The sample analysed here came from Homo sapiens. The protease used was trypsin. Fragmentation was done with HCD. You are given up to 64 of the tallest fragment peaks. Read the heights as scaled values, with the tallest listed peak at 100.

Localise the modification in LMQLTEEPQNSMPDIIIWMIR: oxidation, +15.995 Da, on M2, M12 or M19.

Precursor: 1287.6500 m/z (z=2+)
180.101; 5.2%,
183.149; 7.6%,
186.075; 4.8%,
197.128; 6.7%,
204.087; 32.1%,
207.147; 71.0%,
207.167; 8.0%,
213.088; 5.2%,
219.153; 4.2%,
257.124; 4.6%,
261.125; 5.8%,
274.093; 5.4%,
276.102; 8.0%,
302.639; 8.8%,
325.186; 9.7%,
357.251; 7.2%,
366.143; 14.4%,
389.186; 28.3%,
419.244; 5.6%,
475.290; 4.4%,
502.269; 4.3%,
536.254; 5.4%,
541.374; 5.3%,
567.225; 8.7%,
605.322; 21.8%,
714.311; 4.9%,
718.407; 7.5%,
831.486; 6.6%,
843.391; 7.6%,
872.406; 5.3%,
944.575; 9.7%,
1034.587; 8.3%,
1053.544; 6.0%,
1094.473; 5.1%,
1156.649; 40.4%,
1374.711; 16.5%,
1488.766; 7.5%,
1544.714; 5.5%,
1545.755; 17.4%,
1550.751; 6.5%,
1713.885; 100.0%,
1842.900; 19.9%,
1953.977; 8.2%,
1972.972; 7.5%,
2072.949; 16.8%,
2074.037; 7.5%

LM[Oxidation]QLTEEPQNSMPDIIIWMIR, with M2 as the site. Fits M2, not M12: b3 at 389.186, y14 at 1713.885 and y15 at 1842.900. A fit to b3 at 389.186, y9 at 1156.649 and y14 at 1713.885 is obtained with M2 and not with M19.

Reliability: 99%
Explained peaks:
y3 419.244
y4 605.322
y5 718.407
y6 831.486
y7 944.575
y9 1156.649
y11 1374.711
y12 1488.766
y14 1713.885
y15 1842.900
b2 261.125
b3 389.186
b4 502.269
y16-H2O 1953.977
b2-CH4SO 197.128
b3-CH4SO 325.186
b7-H2O 843.391
int PD 213.088
int M[Oxidation]Q 276.102